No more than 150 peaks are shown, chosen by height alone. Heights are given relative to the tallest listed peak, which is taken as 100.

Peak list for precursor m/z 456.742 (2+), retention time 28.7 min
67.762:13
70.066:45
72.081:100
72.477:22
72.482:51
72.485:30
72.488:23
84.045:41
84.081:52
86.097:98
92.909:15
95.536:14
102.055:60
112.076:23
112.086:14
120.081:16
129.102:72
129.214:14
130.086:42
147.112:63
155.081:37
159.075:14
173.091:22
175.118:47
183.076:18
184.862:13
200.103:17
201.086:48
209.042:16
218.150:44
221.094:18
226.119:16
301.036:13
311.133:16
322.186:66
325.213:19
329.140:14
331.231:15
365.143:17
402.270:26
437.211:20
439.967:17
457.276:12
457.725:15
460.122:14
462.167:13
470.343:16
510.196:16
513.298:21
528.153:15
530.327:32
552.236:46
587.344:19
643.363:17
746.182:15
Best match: (-17.03)-QAAEQALAK (confidence 99%)
Monoisotopic mass: 911.4712 Da
Bond coverage: 6 of 8
Protein's organism: Nitrospira moscoviensis
Fragment ions: 147.112 (y1) | 218.150 (y2) | 331.231 (y3) | 402.270 (y4) | 530.327 (y5) | 183.076 (b2) | 129.102 (y1-H2O) | 130.086 (y1-NH3) | 513.298 (y5-NH3) | 365.143 (b4-H2O) | 84.045 (a1) | 155.081 (a2) | 226.119 (a3) | 84.081 (immonium K-NH3) | 86.097 (immonium L/I) | 102.055 (immonium E)

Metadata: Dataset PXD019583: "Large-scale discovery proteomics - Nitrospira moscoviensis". Derived from Nitrospira moscoviensis. Recorded for this sample: run type: fraction series; strain: M-1; genome: NZ_CP011801.1; material: cells; medium: NOB mineral salts medium with nitrite; setting: membrane bioreactor, steady state; extract: soluble protein fraction, high pH reversed-phase fractionated; fraction: high pH fraction 1. The digesting enzyme was trypsin. Measurements were performed with Q Exactive as the instrument.